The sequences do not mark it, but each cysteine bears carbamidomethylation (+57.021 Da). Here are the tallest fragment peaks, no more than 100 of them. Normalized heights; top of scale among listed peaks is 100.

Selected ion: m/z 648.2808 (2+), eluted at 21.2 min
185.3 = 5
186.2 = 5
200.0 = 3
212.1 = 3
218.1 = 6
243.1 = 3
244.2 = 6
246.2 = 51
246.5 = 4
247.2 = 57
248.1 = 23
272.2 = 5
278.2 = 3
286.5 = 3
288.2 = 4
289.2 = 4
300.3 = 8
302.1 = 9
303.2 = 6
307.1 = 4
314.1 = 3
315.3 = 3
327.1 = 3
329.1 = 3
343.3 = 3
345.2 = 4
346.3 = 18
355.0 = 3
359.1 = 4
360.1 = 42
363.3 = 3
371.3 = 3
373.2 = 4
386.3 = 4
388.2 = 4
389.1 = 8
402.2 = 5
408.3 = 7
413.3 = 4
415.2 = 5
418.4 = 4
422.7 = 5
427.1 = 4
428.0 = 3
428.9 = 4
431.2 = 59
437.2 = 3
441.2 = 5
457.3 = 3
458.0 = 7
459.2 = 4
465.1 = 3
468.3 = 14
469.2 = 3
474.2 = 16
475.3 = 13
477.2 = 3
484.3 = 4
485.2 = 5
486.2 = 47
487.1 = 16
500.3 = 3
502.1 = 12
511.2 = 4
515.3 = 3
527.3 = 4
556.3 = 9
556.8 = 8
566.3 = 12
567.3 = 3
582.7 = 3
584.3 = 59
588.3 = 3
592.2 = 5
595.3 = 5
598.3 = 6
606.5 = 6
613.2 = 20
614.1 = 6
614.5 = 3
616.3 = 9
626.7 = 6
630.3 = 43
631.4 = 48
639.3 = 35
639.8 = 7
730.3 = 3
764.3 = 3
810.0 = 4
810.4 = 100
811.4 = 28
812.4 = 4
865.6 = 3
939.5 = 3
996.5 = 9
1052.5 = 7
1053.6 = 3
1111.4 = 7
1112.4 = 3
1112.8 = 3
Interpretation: LADGEPM[+15.9949]TGTCK
Chance of being right: 0.99
Mods: oxidation on M7
Molecular formula: C51H86N14O21S2
Calculated mass: 1294.5533 Da
Precursor mass error: -4.9 ppm
Bond coverage: 7 of 11
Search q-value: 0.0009
Source protein: CSD domain-containing protein (AB1Y20_012360, A0AB34IQR9)
Species: Prymnesium parvum
Peptide ends: one end was not made by the enzyme
Annotation:
307.1 → y2
408.3 → y3
566.3 → y5
810.4 → y7
939.5 → y8
996.5 → y9
1111.4 → y10
556.3 → y10++
185.3 → b2
300.3 → b3
486.2 → b5
730.3 → b7
468.3 → b5-H2O
272.2 → a3
639.3 → precursor-H2O++
469.2 → b5-H2O M+1
487.1 → b5 M+1
567.3 → y5 M+1
811.4 → y7 M+1
1112.4 → y10 M+1

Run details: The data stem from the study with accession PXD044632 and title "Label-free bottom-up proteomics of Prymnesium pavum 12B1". This one is from Prymnesium parvum. The sample: strain: 12B1; material: lyophilized cell pellet; extract: tryptic peptides (urea/SDS lysate). Protease: trypsin. Spectra from Orbitrap Fusion, fragmentation method CID. Fragment masses are of low resolution, good to about 0.5 m/z.